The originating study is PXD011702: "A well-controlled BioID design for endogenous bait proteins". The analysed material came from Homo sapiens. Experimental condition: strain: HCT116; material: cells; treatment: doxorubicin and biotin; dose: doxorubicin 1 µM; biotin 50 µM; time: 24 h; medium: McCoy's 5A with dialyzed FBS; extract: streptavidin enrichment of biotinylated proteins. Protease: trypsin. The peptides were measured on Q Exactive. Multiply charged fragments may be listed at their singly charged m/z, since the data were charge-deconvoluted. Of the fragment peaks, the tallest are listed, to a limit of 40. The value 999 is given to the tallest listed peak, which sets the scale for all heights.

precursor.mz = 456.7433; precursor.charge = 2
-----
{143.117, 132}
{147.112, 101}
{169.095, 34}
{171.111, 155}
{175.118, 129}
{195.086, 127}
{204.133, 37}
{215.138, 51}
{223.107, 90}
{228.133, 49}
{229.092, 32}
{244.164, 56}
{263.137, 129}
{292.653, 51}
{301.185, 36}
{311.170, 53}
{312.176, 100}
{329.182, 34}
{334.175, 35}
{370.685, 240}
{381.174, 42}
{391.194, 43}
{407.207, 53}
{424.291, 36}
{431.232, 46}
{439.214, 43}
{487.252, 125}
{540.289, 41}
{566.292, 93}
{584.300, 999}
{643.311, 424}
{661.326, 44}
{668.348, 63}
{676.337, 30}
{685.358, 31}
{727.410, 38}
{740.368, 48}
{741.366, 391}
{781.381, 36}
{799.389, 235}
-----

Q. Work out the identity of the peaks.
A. {"y(1) +K": 147.112, "y(2) +G": 204.133, "y(5) +PAD": 487.252, "y(6) +P": 584.300, "y(6) 2+": 292.653, "y(7) +T": 685.358, "y(9) +GG": 799.389, "b(2) +LG": 171.111, "b(3) +G": 228.133, "b(4) +T": 329.182, "y(6)-H2O": 566.292, "y(7)-H2O 2+": 334.175, "y(9)-H2O": 781.381, "y(9)-H2O 2+": 391.194, "b(4)-H2O": 311.170, "a(2)": 143.117, "a(4)": 301.185, "internal PA": 169.095, "internal PPAD": 381.174}

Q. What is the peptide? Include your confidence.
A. LGGTPPADGK (very high, 99%)

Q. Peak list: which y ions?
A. y1, y2, y5, y6, y7 and y9.